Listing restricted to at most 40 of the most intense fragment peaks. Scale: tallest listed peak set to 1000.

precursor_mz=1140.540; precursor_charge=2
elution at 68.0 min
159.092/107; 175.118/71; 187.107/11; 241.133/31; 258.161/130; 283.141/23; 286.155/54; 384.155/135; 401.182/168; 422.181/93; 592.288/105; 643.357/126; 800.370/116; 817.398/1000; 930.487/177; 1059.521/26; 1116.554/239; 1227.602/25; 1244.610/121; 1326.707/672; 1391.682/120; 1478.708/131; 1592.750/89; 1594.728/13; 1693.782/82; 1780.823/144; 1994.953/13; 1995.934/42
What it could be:
  WVDVSTNSFQGEIPQGIC(cam)SR (confident, 99%)
Formula: C98H150N28O33S | Bond coverage: 15 of 19 | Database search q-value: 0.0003 | Observed mass: 2279.065 Da | Residues whose order the peaks leave open: W1-V2, P14-Q15, G16-I17, C18-S19
Explained peaks:
175.118  y1
422.181  y3
592.288  y5
817.398  y7
930.487  y8
1059.521  y9
1116.554  y10
1244.610  y11
1391.682  y12
1478.708  y13
1592.750  y14
1693.782  y15
1780.823  y16
1994.953  y18
286.155  b2
401.182  b3
800.370  y7-NH3
1227.602  y11-NH3
258.161  a2
187.107  internal VS
283.141  internal PQG
159.092  immonium W

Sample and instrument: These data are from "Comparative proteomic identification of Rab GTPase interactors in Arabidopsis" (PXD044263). The sample originates from Arabidopsis thaliana. Sample conditions: strain: Col-0; material: roots; treatment: naphthyl acetic acid; dose: 5 µM; time: 3 days after treatment (17 days growth); medium: 0.3x Murashige and Skoog, 1% sucrose, liquid; extract: anti-GFP co-immunoprecipitation of crosslinked microsomes. Protein digestion was performed with trypsin. These spectra were measured on Q Exactive.